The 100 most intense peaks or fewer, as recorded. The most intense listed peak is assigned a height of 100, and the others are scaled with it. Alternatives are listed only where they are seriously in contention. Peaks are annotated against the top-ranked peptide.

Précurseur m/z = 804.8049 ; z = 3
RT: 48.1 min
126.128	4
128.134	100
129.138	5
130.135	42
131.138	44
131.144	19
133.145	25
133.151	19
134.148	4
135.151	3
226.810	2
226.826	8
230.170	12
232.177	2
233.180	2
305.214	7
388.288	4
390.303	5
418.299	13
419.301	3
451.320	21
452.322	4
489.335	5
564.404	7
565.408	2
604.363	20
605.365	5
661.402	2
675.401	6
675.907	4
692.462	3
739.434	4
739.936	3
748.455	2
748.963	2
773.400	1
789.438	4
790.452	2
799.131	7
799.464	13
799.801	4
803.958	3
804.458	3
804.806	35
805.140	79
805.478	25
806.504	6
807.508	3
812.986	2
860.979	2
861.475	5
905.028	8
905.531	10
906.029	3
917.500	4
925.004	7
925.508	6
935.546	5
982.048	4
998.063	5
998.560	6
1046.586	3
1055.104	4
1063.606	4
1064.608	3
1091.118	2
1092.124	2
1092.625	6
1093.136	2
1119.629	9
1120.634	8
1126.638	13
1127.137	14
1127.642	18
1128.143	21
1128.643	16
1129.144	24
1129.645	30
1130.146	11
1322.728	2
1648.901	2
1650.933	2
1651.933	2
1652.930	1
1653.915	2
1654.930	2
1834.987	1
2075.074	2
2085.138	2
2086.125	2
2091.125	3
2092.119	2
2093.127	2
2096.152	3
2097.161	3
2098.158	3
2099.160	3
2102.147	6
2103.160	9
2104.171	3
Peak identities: 451.320 -> y1 +K[TMTpro], 564.404 -> y2 +I, 692.462 -> y3 +Q, 806.504 -> y4 +N, 935.546 -> y5 +E, 1063.606 -> y6 +Q, 748.455 -> y7++ +K[TMTpro], 905.028 -> y10++ +GQQ, 998.063 -> y12++ +AD, 418.299 -> b1 +[TMTpro]-I, 489.335 -> b2 +A, 604.363 -> b3 +D, 789.438 -> b5 +GQ, 917.500 -> b6 +Q, 675.401 -> b7++ +K[TMTpro], 739.434 -> b8++ +Q, 860.979 -> b10++ +EN, 925.004 -> b11++ +Q, 1046.586 -> y6-NH3, 390.303 -> a1, 799.131 -> precursor-NH3+++, 804.806 -> precursor+++, 804.458 -> int(K[TMTpro]QEN), 305.214 -> intact tag, 126.128 -> tag reporter, 128.134 -> tag reporter, 129.138 -> tag reporter, 130.135 -> tag reporter, 131.138 -> tag reporter, 131.144 -> tag reporter, 133.145 -> tag reporter, 133.151 -> tag reporter, 134.148 -> tag reporter, 135.151 -> tag reporter, 419.301 -> b1 iso1, 452.322 -> y1 iso1, 565.408 -> y2 iso1, 605.365 -> b3 iso1, 675.907 -> b7++ iso1, 739.936 -> b8++ iso1, 748.963 -> y7++ iso1, 799.464 -> precursor-NH3+++ iso1, 799.801 -> precursor-NH3+++ iso2, 805.140 -> precursor+++ iso1, 805.478 -> precursor+++ iso2, 807.508 -> y4 iso1, 861.475 -> b10++ iso1, 905.531 -> y10++ iso1, 906.029 -> y10++ iso2, 925.508 -> b11++ iso1, 998.560 -> y12++ iso1, 1064.608 -> y6 iso1
Ranking:
- [TMTpro]-IADGQQK[TMTpro]QENQIK[TMTpro] | 99%
Mods: a TMTpro tag on the N-terminus, a TMTpro tag on K7 and a TMTpro tag on K13; Monoisotopic mass: 2411.3954 Da; Precursor error: -1.1 ppm; Explained intensity: 69%; Bonds covered: 11 of 12; Measured neutral mass: 2411.393 Da; Order taken from the database: G4-Q5

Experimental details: Proteins were subjected to digestion with trypsin. Data acquired on Orbitrap Fusion Lumos.